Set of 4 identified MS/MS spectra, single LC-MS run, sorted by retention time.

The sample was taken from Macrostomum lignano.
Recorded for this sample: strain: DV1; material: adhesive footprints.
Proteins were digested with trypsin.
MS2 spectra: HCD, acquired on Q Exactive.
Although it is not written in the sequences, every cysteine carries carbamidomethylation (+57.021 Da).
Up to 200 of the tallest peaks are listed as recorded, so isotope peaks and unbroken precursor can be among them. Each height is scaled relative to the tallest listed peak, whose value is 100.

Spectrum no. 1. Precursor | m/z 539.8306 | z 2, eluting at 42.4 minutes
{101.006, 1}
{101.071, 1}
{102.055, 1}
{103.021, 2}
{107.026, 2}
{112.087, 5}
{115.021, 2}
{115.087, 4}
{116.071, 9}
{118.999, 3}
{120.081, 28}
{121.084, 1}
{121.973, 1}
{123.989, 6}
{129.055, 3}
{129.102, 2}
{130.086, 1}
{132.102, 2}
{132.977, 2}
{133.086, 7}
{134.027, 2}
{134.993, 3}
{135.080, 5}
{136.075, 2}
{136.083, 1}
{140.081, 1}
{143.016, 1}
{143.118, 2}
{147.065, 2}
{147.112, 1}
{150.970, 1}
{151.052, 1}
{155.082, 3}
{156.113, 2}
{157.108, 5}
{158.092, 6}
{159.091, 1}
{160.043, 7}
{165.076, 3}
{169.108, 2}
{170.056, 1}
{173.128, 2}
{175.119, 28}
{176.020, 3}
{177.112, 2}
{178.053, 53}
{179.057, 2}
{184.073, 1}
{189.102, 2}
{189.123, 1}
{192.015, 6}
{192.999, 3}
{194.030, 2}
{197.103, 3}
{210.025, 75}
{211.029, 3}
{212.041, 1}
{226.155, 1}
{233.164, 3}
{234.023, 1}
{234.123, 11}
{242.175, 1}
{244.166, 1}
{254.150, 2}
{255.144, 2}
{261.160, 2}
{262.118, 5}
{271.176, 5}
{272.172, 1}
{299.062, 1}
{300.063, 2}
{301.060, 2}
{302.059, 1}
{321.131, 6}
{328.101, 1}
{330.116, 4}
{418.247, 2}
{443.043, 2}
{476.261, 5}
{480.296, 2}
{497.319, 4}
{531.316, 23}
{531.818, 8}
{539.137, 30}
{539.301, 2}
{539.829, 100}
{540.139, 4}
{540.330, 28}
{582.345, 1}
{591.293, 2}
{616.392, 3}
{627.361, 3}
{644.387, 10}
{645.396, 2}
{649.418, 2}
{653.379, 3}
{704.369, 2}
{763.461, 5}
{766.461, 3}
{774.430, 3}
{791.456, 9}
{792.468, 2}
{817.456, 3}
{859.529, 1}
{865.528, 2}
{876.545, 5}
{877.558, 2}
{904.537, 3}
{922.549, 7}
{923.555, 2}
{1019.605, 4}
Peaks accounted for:
175.119	y1 +R
582.345	y4 +FFL
653.379	y5 +A
766.461	y6 +L
865.528	y7 +V
922.549	y8 +G
497.319	b5
644.387	b6 +F
791.456	b7 +F
904.537	b8 +L
157.108	y1-H2O
158.092	y1-NH3
271.176	y2-NH3
418.247	y3-NH3
197.103	b2-NH3
480.296	b5-NH3
627.361	b6-NH3
774.430	b7-NH3
616.392	a6
763.461	a7
876.545	a8
531.316	parent-NH3^2
539.829	parent^2
112.087	immonium R-NH3
120.081	immonium F
121.084	immonium F isotope
531.818	parent-NH3^2 isotope
540.330	parent^2 isotope
645.396	b6 isotope
923.555	y8 isotope
Proposed peptides:
- RGVLAFFLR	99%
Theoretical neutral mass: 1077.6447 Da | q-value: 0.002 | Taxon: Macrostomum lignano

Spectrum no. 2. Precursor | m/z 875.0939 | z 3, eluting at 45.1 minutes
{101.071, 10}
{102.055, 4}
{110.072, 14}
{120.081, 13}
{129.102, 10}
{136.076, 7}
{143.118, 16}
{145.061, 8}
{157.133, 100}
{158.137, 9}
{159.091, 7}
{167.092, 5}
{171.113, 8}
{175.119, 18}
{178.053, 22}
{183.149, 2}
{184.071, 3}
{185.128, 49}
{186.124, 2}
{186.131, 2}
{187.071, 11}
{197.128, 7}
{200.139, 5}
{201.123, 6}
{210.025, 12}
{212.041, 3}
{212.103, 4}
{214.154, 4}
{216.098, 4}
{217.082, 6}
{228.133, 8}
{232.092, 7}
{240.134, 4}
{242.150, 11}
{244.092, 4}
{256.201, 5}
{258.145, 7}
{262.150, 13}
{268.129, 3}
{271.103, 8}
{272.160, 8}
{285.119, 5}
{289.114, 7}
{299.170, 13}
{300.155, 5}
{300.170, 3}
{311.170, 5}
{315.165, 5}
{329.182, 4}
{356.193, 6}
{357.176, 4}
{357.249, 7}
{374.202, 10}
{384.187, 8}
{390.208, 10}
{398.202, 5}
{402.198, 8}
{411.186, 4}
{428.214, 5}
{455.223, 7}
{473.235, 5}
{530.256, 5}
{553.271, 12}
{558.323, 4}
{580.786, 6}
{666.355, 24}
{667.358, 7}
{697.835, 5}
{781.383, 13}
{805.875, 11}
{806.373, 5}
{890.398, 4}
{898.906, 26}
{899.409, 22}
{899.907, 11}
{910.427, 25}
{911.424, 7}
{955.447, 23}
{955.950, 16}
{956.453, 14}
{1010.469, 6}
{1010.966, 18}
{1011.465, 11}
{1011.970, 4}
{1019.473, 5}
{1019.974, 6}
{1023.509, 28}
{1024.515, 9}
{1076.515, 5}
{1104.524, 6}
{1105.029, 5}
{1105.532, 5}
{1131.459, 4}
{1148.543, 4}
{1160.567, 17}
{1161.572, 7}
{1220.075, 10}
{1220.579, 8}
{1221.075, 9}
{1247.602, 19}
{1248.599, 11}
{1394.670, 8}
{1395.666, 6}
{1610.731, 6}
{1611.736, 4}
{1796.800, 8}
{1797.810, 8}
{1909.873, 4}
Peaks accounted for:
175.119	y1 +R
262.150	y2 +S
390.208	y3 +Q
553.271	y4 +Y
666.355	y5 +L
781.383	y6 +D
910.427	y7 +E
1023.509	y8 +L
1160.567	y9 +H
580.786	y9^2
1247.602	y10 +S
1394.670	y11 +F
697.835	y11^2
1610.731	y13 +SE
805.875	y13^2
1796.800	y15 +GE
898.906	y15^2
1909.873	y16 +L
955.447	y16^2
1019.473	y17^2 +Q
1104.524	y19^2 +GL
1220.075	y22^2 +SGS
185.128	b2 +AL
272.160	b3 +S
329.182	b4 +G
473.235	b6 +SG
890.398	y15-NH3^2
1010.469	y17-H2O^2
1010.966	y17-NH3^2
311.170	b4-H2O
398.202	b5-H2O
455.223	b6-H2O
157.133	a2
143.118	internal GL-CO
145.061	internal SG
171.113	internal GL
187.071	internal GE
201.123	internal LS
214.154	internal LQ-CO
216.098	internal QS
217.082	internal ES
232.092	internal SGS
240.134	internal LSG-H2O
242.150	internal LQ
258.145	internal LSG
289.114	internal SGSG
299.170	internal GLQ
300.155	internal LGE
315.165	internal GSGL
428.214	internal QLGE
101.071	immonium Q
102.055	immonium E
110.072	immonium H
120.081	immonium F
136.076	immonium Y
158.137	a2 isotope
186.131	b2 isotope
667.358	y5 isotope
806.373	y13^2 isotope
899.409	y15^2 isotope
899.907	y15^2 2nd isotope
911.424	y7 isotope
955.950	y16^2 isotope
956.453	y16^2 2nd isotope
1011.465	y17-NH3^2 isotope
1011.970	y17-NH3^2 2nd isotope
1019.974	y17^2 isotope
1024.515	y8 isotope
1105.029	y19^2 isotope
1105.532	y19^2 2nd isotope
1161.572	y9 isotope
1220.579	y22^2 isotope
1221.075	y22^2 2nd isotope
1248.599	y10 isotope
1395.666	y11 isotope
1611.736	y13 isotope
1797.810	y15 isotope
Proposed peptides:
- ALSGSGLQLGESEFSHLEDLYQSR	99%
Theoretical neutral mass: 2622.2562 Da | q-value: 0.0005

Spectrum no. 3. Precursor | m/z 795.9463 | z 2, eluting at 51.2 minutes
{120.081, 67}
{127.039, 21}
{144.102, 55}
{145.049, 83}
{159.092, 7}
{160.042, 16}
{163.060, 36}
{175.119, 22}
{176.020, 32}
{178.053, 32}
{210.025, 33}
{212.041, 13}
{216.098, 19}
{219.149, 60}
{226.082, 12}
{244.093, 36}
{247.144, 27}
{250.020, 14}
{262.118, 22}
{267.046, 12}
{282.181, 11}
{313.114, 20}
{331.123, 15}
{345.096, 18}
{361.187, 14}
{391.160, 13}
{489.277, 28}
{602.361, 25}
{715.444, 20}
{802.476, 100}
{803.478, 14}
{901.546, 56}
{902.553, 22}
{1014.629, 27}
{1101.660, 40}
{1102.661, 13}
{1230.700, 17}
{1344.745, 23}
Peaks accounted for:
175.119	y1 +R
489.277	y4 +NSL
602.361	y5 +I
715.444	y6 +L
802.476	y7 +S
901.546	y8 +V
1014.629	y9 +L
1101.660	y10 +S
1230.700	y11 +E
1344.745	y12 +N
247.144	b2 +VF
361.187	b3 +N
219.149	a2
216.098	internal NE-CO
226.082	internal NE-H2O
244.093	internal NE
262.118	internal FN
313.114	internal NES-H2O
331.123	internal NES
391.160	internal FNE
120.081	immonium F
803.478	y7 isotope
902.553	y8 isotope
1102.661	y10 isotope
Proposed peptides:
- VFNESLVSLINSLR	99%
Theoretical neutral mass: 1589.8777 Da | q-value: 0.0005

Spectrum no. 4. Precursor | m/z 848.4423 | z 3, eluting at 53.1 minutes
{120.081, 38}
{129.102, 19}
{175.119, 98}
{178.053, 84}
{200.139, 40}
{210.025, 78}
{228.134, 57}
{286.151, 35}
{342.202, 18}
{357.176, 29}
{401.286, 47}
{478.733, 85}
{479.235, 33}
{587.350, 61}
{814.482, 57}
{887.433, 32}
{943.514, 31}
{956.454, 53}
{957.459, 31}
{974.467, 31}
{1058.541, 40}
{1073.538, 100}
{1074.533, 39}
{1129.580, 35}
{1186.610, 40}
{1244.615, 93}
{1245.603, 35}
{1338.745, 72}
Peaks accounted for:
175.119	y1 +R
401.286	y3 +LL
587.350	y5 +AD
814.482	y7 +NI
943.514	y8 +E
1058.541	y9 +D
1129.580	y10 +A
1244.615	y11 +D
286.151	b2 +[+42.0106]-SR
887.433	b7
974.467	b8 +S
1073.538	b9 +V
1186.610	b10 +L
342.202	y6-NH3^2
956.454	b8-H2O
478.733	b8-H2O^2
200.139	internal NI-CO
228.134	internal NI
357.176	internal ENI
120.081	immonium F
479.235	b8-H2O^2 isotope
957.459	b8-H2O isotope
1074.533	b9 isotope
Proposed peptides:
- [+42.0106]-SRPQFTQSVLLDADENIADLLR	99%
Theoretical neutral mass: 2542.3027 Da | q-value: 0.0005